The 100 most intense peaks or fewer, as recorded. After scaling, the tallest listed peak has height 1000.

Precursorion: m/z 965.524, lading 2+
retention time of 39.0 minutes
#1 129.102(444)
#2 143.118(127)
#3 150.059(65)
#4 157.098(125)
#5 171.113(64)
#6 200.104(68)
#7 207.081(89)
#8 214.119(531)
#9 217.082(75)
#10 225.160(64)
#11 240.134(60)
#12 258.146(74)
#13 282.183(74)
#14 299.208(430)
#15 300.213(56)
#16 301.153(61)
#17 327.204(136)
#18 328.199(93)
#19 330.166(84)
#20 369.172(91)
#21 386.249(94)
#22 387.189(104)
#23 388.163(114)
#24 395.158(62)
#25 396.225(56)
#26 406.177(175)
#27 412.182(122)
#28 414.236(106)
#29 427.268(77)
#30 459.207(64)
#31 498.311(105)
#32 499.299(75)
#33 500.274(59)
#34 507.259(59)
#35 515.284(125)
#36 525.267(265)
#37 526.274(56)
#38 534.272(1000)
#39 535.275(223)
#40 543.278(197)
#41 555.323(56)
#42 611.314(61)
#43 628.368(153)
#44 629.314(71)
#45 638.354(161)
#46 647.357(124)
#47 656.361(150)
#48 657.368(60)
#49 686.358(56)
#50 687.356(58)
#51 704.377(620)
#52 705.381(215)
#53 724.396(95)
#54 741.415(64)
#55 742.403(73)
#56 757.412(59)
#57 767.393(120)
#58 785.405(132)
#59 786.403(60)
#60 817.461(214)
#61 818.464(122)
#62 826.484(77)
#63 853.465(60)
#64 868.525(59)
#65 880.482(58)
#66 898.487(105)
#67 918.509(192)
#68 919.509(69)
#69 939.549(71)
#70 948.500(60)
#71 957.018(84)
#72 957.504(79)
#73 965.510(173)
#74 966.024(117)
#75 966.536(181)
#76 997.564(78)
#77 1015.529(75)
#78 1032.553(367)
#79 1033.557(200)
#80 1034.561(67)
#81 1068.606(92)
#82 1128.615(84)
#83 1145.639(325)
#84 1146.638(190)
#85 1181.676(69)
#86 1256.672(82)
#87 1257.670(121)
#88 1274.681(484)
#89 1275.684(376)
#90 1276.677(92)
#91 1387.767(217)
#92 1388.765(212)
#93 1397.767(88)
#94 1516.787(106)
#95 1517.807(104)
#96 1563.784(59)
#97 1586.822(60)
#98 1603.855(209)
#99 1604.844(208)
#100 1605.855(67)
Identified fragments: 129.102 (a2) | 143.118 (internal-GL-CO) | 150.059 (y1) | 157.098 (b2) | 171.113 (internal-GL) | 200.104 (internal-QA) | 207.081 (y2) | 214.119 (b3) | 217.082 (internal-SE) | 240.134 (internal-GLS-H2O) | 258.146 (internal-GLS) | 299.208 (a4) | 300.213 (a4 isotope) | 327.204 (b4) | 328.199 (internal-KQA) | 330.166 (internal-LSE) | 387.189 (internal-GLSE) | 388.163 (y4-H2O) | 396.225 (b5-H2O) | 406.177 (y4) | 414.236 (b5) | 427.268 (internal-GIKQ) | 459.207 (internal-SEIE) | 515.284 (a6) | 525.267 (b6-H2O) | 526.274 (b6-H2O isotope) | 534.272 (y5) | 535.275 (y5 isotope) | 543.278 (b6) | 628.368 (a7) | 638.354 (b7-H2O) | 647.357 (y6) | 656.361 (b7) | 657.368 (b7 isotope) | 687.356 (y7-NH3) | 704.377 (y7) | 705.381 (y7 isotope) | 757.412 (a8) | 767.393 (b8-H2O) | 785.405 (b8) | 786.403 (b8 isotope) | 817.461 (y8) | 818.464 (y8 isotope) | 880.482 (b9-H2O) | 898.487 (b9) | 918.509 (y9) | 919.509 (y9 isotope) | 1015.529 (y10-NH3) | 1032.553 (y10) | 1033.557 (y10 isotope) | 1034.561 (y10 2nd isotope) | 1128.615 (y11-NH3) | 1145.639 (y11) | 1146.638 (y11 isotope) | 1256.672 (y12-H2O) | 1257.670 (y12-H2O isotope) | 1274.681 (y12) | 1275.684 (y12 isotope) | 1276.677 (y12 2nd isotope) | 1387.767 (y13) | 1388.765 (y13 isotope) | 1586.822 (y15-NH3)
Shortlist:
1. GVGLSEIELNTLGIKQAGM: confident, 99%
Mods: none | Formula: C83H144N22O28S | Bonds covered: 16 of 18 | From protein: Archaeal glutamate synthase [NADPH] (gltB, Q6M137) | Location: 492-510 | Observed mass: 1929.033 Da | Order taken from the database: G1-V2, Q16-A17

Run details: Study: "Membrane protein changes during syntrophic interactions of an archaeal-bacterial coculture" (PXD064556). Species in the dataset: Nitratidesulfovibrio vulgaris str. Hildenborough and Methanococcus maripaludis S2. Cleavage enzyme: trypsin. MS2 spectra: HCD, acquired on Orbitrap Exploris 480.